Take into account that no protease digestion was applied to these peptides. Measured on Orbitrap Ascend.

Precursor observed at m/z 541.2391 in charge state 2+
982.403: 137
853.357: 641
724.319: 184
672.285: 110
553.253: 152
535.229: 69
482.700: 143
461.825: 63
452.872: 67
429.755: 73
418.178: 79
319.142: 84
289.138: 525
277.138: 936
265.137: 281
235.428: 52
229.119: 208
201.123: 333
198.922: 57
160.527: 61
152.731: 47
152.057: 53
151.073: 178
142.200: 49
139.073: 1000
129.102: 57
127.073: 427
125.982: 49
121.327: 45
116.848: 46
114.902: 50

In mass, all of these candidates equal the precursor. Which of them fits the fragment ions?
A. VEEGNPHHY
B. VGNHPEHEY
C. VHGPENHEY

(A)

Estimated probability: 0.99
Ions assigned:
201.123  a2+
229.119  b2+
319.142  y2+
418.178  y7-H2O++
482.700  y8-H2O++
553.253  y4+
724.319  y6+
853.357  y7+
982.403  y8+